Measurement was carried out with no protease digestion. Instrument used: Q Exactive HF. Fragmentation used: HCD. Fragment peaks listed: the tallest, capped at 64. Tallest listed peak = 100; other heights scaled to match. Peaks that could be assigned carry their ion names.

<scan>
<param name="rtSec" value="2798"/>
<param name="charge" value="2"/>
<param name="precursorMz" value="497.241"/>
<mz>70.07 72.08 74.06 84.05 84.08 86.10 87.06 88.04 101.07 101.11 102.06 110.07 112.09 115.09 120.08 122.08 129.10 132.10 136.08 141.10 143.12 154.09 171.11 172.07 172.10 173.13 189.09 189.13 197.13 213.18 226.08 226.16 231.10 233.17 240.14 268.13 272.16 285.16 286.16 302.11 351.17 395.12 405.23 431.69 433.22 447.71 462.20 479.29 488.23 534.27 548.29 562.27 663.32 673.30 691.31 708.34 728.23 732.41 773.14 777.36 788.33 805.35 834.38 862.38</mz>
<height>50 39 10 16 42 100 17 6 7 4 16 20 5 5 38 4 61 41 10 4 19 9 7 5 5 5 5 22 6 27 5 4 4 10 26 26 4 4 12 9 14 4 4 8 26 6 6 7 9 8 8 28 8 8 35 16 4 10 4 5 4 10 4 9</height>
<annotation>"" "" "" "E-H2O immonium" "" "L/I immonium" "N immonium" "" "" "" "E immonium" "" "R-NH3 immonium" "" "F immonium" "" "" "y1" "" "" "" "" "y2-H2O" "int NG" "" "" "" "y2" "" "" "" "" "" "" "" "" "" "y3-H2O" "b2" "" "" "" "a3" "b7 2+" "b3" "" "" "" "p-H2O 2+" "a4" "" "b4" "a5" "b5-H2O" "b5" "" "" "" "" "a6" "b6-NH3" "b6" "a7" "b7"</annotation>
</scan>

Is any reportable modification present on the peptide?
No, none to report.

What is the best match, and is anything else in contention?
REFEENGL (prob. 0.99)